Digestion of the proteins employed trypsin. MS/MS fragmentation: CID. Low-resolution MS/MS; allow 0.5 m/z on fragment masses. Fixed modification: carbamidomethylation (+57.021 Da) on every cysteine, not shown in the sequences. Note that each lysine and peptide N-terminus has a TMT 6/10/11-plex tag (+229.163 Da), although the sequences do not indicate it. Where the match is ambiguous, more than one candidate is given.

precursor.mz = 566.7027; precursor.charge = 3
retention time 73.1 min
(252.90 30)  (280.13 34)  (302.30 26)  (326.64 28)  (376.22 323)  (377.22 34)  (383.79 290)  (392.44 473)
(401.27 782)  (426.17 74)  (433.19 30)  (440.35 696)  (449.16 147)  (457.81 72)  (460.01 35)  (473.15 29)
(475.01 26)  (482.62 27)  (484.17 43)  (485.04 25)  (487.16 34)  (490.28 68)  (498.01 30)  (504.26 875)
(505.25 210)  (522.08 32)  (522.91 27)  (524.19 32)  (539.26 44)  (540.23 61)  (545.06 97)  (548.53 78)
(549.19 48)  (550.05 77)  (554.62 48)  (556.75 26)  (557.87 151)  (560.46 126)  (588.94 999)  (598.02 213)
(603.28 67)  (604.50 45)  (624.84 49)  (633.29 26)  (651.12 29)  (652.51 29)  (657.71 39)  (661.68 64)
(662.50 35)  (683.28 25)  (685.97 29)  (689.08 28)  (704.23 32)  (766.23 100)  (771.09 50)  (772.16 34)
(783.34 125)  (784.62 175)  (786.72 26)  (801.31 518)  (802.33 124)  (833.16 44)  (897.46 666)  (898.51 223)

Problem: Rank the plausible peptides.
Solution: LVQITLPTVQK (confident, 99%)

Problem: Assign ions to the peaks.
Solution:
376.22  y1 +K
504.26  y2 +Q
603.28  y3 +V
801.31  y5 +PT
401.27  y5²⁺
457.81  y6²⁺ +L
683.28  b4
784.62  b5 +T
897.46  b6 +L
598.02  b9²⁺ +PTV
783.34  y5-H2O
383.79  b5-H2O²⁺
440.35  b6-H2O²⁺
588.94  b9-H2O²⁺
392.44  b5²⁺ or y5-H2O²⁺
377.22  y1 M+1
505.25  y2 M+1
802.33  y5 M+1
898.51  b6 M+1

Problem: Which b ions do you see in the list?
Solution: b4, b5, b6 and b9.